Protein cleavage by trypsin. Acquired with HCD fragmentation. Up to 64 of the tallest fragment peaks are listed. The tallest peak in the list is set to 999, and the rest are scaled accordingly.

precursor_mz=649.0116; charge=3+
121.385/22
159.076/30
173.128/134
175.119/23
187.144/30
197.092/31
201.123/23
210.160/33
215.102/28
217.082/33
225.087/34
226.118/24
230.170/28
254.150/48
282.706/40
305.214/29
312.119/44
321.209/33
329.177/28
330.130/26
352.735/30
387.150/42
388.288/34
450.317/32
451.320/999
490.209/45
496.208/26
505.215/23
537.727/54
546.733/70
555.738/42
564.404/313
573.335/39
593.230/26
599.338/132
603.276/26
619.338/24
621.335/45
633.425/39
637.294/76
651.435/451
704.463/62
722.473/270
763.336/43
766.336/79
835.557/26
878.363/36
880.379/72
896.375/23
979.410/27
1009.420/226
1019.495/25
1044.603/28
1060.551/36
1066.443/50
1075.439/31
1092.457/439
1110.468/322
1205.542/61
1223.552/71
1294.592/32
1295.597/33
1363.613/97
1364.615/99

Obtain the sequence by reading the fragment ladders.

Precursor m/z 649.0116 at 3+ works out to 1944.013 Da neutral mass.

y ladder as read from the C-terminus, with water plus a proton (19.018) as the base:
y1 451.320: +432.302 = K(+304.21)
y2 564.404: +113.084 = L/I
y3 651.435: +87.031 = S
y4 722.473: +71.038 = A
y5 835.557: +113.084 = L/I
What is left from the last y ion to MH+: 1109.46 = an unresolved gap

The b-ion series, read from the N-terminus, with a start of 1.007 (one proton):
b2 215.102: +214.095 = a gap that may be D + V (this step gives no order)
b3 330.130: +115.028 = D
b4 387.150: +57.020 = G
b6 637.294: +250.144 = a gap that may be H + L/I (this step gives no order)
b7 766.336: +129.042 = E
b8 880.379: +114.043 = N
b9 1009.420: +129.041 = E
b10 1110.468: +101.048 = T
b11 1223.552: +113.084 = L/I
b12 1294.592: +71.040 = A
Interval from the last b ion to the full peptide (MH+ less H2O): 632.42 = an unresolved gap

Sequence with mass gaps: <214.095>DG<250.144>ENETLASLK(+304.21). L stands for leucine or isoleucine, which have the same mass.

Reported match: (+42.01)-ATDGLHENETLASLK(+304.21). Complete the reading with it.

Gap 214.095 -> (+42.01)-AT (214.095)
Gap 250.144 -> LH (250.143)
Whole peptide: calculated 1944.012 Da, measured 1944.013.

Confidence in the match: near certain
Fragment ions:
y1 +K(+304.21): 451.320
y2 +L: 564.404
y2++: 282.706
y3 +S: 651.435
y4 +A: 722.473
y5 +L: 835.557
b2 +(+42.01)-AT: 215.102
b3 +D: 330.130
b4 +G: 387.150
b6 +LH: 637.294
b7 +E: 766.336
b8 +N: 880.379
b9 +E: 1009.420
b9++: 505.215
b10 +T: 1110.468
b10++: 555.738
b11 +L: 1223.552
b12 +A: 1294.592
y3-H2O: 633.425
y4-H2O: 704.463
y4-H2O++: 352.735
b2-H2O: 197.092
b3-H2O: 312.119
b9-H2O++: 496.208
b10-H2O: 1092.457
b10-H2O++: 546.733
b11-H2O: 1205.542
b11-H2O++: 603.276
b13-H2O: 1363.613
int AS: 159.076
int SL-CO: 173.128
int SL: 201.123
int TD: 217.082
whole tag: 305.214
b12 iso1: 1295.597
b13-H2O iso1: 1364.615